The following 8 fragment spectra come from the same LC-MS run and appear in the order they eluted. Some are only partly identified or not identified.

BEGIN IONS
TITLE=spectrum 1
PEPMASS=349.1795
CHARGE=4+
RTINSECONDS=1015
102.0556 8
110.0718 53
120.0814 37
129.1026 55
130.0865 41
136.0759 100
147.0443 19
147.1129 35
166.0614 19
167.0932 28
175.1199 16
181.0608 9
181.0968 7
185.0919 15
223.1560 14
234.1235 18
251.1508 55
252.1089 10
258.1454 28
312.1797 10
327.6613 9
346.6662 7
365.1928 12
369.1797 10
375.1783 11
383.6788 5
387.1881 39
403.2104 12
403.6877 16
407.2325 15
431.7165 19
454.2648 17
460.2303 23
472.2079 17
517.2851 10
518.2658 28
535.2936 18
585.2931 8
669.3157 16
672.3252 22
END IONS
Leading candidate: LHNFVH(+57.02)GGAQEK, 0.70
Peak identities:
m/z 102.0556: imm E
m/z 110.0718: imm H
m/z 120.0814: imm F
m/z 129.1026: y1-H2O
m/z 130.0865: y1-NH3
m/z 147.1129: y1
m/z 223.1560: a2
m/z 251.1508: b2
m/z 252.1089: int. HN
m/z 258.1454: y2-H2O
m/z 365.1928: b3
m/z 383.6788: y7-NH3²⁺
m/z 387.1881: y3-NH3
m/z 403.2104: b6²⁺
m/z 431.7165: b7²⁺
m/z 460.2303: b8²⁺

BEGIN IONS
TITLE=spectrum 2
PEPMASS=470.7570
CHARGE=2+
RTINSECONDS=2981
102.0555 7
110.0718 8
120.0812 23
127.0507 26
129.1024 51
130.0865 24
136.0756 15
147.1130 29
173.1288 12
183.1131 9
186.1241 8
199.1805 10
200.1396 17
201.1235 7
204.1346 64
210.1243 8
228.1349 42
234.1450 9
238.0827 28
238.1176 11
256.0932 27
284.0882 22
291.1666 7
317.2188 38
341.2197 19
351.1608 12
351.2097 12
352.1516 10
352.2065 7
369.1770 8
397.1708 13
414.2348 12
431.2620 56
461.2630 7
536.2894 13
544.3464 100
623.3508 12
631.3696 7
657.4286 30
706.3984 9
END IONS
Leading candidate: D(-18.01)GEILNIGK, 0.70; DGE(-18.01)ILNIGK, 0.15
The site of the modification is ambiguous.
Source protein: Anaerobic nitric oxide reductase flavorubredoxin (FlRd) (FlavoRb) (norV, Q18B19) | Species: Clostridioides difficile
Peak identities, assuming the first:
m/z 102.0555: imm E
m/z 127.0507: a2
m/z 129.1024: y1-H2O
m/z 130.0865: y1-NH3
m/z 147.1130: y1
m/z 186.1241: y2-H2O
m/z 200.1396: int. LN-CO
m/z 204.1346: y2
m/z 228.1349: int. LN
m/z 256.0932: a3
m/z 284.0882: b3
m/z 317.2188: y3
m/z 341.2197: int. ILN
m/z 369.1770: a4
m/z 397.1708: b4
m/z 414.2348: y4-NH3
m/z 431.2620: y4
m/z 544.3464: y5
m/z 657.4286: y6

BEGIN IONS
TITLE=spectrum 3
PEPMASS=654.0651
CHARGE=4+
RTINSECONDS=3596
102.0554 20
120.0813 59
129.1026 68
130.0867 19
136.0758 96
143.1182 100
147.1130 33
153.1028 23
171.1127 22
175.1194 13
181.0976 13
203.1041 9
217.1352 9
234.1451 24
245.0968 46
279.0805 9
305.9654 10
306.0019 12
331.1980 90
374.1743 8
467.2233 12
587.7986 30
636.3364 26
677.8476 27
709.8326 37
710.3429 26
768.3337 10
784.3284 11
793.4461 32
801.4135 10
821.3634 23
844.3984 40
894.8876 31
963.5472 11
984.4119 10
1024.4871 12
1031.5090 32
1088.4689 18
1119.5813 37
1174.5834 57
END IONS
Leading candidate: IKGEPFETEYPM(+15.99)PNFDRVDPSK with an M+1 precursor, 0.90
Molecular formula: C117H174N28O38S | Source protein: Glycine reductase complex component B gamma subunit (Selenocysteine) (grdB, Q185M3) | Species: Clostridioides difficile
Peak identities:
m/z 102.0554: imm E
m/z 120.0813: imm F
m/z 129.1026: y1-H2O
m/z 130.0867: y1-NH3
m/z 136.0758: imm Y
m/z 147.1130: y1
m/z 234.1451: y2
m/z 245.0968: int. PM(+15.99)
m/z 331.1980: y3
m/z 374.1743: int. EPF
m/z 587.7986: y10²⁺
m/z 709.8326: y12²⁺
m/z 801.4135: b7
m/z 1031.5090: b9
m/z 1174.5834: y10

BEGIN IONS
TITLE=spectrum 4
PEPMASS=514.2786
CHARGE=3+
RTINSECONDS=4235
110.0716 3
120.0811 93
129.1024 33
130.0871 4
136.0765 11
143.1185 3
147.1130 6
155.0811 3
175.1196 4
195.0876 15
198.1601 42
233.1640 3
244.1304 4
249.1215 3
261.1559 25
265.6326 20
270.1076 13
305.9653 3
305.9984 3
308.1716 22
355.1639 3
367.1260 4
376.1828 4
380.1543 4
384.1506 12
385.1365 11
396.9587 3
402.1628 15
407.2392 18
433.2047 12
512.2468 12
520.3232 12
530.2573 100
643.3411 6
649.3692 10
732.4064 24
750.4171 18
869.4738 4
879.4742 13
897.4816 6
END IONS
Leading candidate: GHLVLETFIPGDNK with an M+1 precursor, 0.99
Molecular formula: C70H110N18O21 | Source protein: Lipoprotein (CD630_34640, Q180W3) | Species: Clostridioides difficile
Peak identities:
m/z 110.0716: imm H
m/z 120.0811: imm F
m/z 129.1024: y1-H2O
m/z 130.0871: y1-NH3
m/z 147.1130: y1
m/z 155.0811: int. PG
m/z 195.0876: b2
m/z 244.1304: y2-NH3
m/z 249.1215: int. TF
m/z 261.1559: y2
m/z 265.6326: y5²⁺
m/z 270.1076: int. PGD
m/z 308.1716: b3
m/z 376.1828: y3
m/z 384.1506: int. PGDN
m/z 407.2392: b4
m/z 433.2047: y4
m/z 512.2468: y5-H2O
m/z 520.3232: b5
m/z 530.2573: y5
m/z 643.3411: y6
m/z 649.3692: b6
m/z 732.4064: b7-H2O
m/z 750.4171: b7
m/z 879.4742: b8-H2O
m/z 897.4816: b8

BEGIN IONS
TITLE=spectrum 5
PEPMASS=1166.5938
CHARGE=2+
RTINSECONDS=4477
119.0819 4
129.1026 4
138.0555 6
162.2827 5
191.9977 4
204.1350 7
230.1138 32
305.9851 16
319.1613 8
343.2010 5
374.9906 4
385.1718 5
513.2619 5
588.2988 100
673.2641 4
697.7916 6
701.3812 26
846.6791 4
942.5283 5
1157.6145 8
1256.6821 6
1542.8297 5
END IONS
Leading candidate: TQLSTVC(+57.02)EGVVSQQLLPTADGK with an M+1 precursor, 0.90
Molecular formula: C98H167N27O36S | Source protein: Twitching motility protein PilT (CD630_35050, Q181A4) | Species: Clostridioides difficile
Peak identities:
m/z 129.1026: y1-H2O
m/z 204.1350: y2
m/z 230.1138: b2
m/z 319.1613: y3
m/z 343.2010: b3
m/z 385.1718: int. PTAD
m/z 513.2619: b5-H2O
m/z 588.2988: y6
m/z 701.3812: y7
m/z 942.5283: y9
m/z 1157.6145: y11
m/z 1256.6821: y12

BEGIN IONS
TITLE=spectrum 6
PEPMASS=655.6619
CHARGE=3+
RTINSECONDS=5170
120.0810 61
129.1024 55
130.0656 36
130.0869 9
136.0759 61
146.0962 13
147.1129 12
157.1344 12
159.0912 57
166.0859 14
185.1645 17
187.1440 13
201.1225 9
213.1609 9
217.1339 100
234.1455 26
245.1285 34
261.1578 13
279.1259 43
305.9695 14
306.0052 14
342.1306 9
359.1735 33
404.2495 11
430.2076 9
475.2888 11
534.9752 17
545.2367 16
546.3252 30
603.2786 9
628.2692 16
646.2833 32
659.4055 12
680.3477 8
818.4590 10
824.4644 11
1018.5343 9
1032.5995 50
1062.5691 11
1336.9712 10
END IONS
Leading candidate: (+26.02)-AFGGADTWATSNTIAAGISK, 0.90
Source protein: Electron transfer flavoprotein small subunit (etfB1, Q188I4) | Species: Clostridioides difficile
Peak identities:
m/z 120.0810: imm F
m/z 129.1024: y1-H2O
m/z 130.0869: y1-NH3
m/z 147.1129: y1
m/z 159.0912: imm W
m/z 201.1225: int. IS
m/z 217.1339: a2
m/z 234.1455: y2
m/z 245.1285: b2
m/z 359.1735: b4
m/z 404.2495: y4
m/z 430.2076: b5
m/z 475.2888: y5
m/z 545.2367: b6
m/z 546.3252: y6
m/z 628.2692: b7-H2O
m/z 646.2833: b7
m/z 659.4055: y7
m/z 1062.5691: y11

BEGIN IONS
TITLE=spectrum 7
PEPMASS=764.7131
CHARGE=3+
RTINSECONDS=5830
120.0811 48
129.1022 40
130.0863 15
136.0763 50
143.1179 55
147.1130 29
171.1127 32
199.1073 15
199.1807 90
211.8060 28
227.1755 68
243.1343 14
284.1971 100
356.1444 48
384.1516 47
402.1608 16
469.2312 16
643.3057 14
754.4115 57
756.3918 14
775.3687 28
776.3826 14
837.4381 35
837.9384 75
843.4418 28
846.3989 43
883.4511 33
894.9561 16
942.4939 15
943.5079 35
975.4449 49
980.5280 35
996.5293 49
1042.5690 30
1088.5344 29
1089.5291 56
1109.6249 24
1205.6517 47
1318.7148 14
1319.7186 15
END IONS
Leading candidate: LGEGSGAALAFDIIEASNYTYK with an M+2 precursor, 0.90
Molecular formula: C103H156N24O35 | Source protein: Nicotinate-nucleotide--dimethylbenzimidazole phosphoribosyltransferase (cobT, Q180T6) | Species: Clostridioides difficile
Peak identities:
m/z 120.0811: imm F
m/z 129.1022: y1-H2O
m/z 130.0863: y1-NH3
m/z 136.0763: imm Y
m/z 143.1179: a2
m/z 147.1130: y1
m/z 171.1127: b2
m/z 402.1608: int. EASN
m/z 643.3057: b8
m/z 756.3918: b9
m/z 775.3687: y6
m/z 846.3989: y7
m/z 975.4449: y8
m/z 1088.5344: y9
m/z 1089.5291: b12

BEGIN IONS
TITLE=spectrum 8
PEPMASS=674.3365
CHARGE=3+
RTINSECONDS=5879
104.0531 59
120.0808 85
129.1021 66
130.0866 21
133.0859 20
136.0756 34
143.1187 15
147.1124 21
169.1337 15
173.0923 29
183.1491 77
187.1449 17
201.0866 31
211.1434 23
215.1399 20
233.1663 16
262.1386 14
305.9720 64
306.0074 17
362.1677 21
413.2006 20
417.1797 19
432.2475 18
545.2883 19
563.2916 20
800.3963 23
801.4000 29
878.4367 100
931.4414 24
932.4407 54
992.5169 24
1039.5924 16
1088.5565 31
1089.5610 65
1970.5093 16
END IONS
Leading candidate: KYFPYTMPISDIMGLDK with an M+2 precursor, 0.90
Molecular formula: C94H143N19O26S2 | Source protein: Aminotransferase, alanine--glyoxylate transaminase (CD630_25320, Q182L9) | Species: Clostridioides difficile
Peak identities:
m/z 104.0531: imm M
m/z 120.0808: imm F
m/z 129.1021: y1-H2O
m/z 130.0866: y1-NH3
m/z 136.0756: imm Y
m/z 147.1124: y1
m/z 262.1386: y2
m/z 413.2006: int. PISD
m/z 417.1797: int. DIMG
m/z 432.2475: y4
m/z 563.2916: y5
m/z 800.3963: b6
m/z 801.4000: b6 isotope
m/z 878.4367: y8
m/z 931.4414: b7
m/z 932.4407: b7 isotope
m/z 1088.5565: y10
m/z 1089.5610: y10 isotope

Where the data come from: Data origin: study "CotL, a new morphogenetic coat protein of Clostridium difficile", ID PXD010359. Sample organism: Clostridioides difficile 630. Sample conditions: strain: 630; material: spores; extract: total spore proteins, urea 8 M. Digestion was done with trypsin. The instrument in this experiment was Q Exactive HF; ions were fragmented by HCD.